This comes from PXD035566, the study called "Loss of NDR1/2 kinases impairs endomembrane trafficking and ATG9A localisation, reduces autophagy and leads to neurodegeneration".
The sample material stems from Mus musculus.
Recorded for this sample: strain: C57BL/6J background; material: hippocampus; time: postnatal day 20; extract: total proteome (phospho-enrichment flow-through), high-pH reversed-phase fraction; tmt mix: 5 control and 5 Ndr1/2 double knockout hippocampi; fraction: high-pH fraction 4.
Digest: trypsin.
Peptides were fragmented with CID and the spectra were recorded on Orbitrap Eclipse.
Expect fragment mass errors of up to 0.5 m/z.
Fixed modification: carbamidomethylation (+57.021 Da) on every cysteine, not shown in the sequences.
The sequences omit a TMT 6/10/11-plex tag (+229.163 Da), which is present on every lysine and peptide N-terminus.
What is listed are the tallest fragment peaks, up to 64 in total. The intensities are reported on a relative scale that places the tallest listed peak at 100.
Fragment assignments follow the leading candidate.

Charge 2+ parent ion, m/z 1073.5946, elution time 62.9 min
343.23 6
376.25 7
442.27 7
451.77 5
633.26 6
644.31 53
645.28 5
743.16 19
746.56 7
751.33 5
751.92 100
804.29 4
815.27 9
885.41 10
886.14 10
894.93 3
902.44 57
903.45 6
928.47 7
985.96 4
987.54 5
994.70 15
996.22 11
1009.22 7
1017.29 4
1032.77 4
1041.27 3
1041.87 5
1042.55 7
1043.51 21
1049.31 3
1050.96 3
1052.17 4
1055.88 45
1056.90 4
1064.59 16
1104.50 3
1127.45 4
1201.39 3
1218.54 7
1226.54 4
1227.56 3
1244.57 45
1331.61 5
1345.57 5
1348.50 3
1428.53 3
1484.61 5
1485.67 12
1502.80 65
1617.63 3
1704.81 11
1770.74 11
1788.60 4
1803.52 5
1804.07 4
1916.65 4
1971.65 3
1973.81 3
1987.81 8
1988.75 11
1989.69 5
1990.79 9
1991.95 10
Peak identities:
751.92 → y11^2
1502.80 → y11
902.44 → y5
644.31 → b4
1244.57 → b10
743.16 → y11-H2O^2
1064.59 → precursor-H2O^2
1485.67 → y11-NH3 or a12
1704.81 → y13
1770.74 → b14
886.14 → b14^2
885.41 → y5-NH3
815.27 → b6
928.47 → b7
376.25 → y1
746.56 → y4
1218.54 → y8
442.27 → b2
1042.55 → b8
903.45 → y5 isotope
343.23 → b1
633.26 → y3
1484.61 → y11-H2O
1331.61 → y9
645.28 → b4 isotope
1226.54 → b10-H2O
1804.07 → y14
1104.50 → y7
1617.63 → y12
Putative IDs: {"LVSDGNINSDRIQEK": "99%"}
Modifications: only the fixed ones
Precursor error: -2.3 ppm
Bond coverage: 11 of 14
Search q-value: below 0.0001
Observed mass: 2145.175 Da